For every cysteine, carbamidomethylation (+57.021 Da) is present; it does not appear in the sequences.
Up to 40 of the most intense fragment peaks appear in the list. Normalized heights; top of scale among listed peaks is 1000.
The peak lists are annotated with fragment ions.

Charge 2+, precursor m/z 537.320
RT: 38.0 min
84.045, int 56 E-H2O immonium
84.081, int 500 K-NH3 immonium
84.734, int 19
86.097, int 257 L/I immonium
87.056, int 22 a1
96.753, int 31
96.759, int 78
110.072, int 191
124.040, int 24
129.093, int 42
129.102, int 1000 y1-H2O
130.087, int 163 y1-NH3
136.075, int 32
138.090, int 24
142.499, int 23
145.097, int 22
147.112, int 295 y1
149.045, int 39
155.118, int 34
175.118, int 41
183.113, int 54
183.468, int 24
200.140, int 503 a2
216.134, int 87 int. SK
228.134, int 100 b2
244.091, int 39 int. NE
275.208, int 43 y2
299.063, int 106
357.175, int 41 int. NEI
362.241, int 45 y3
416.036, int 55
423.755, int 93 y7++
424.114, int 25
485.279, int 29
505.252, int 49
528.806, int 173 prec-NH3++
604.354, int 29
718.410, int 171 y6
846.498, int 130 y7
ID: NLKNEISKK
Certainty: high, 99%
Alternatives: -
Formula: C46H84N14O15
Monoisotopic mass: 1072.6241 Da
Intensity explained: 79%
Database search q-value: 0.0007
Protein: Coatomer subunit alpha (TRIADDRAFT_24616, B3RTT6)
Location: 442-450

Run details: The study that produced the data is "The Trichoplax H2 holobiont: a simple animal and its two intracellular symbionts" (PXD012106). The sample material stems from Trichoplax sp. H2. Conditions of this sample: material: whole animals. Digest: trypsin. These are HCD spectra acquired on Q Exactive.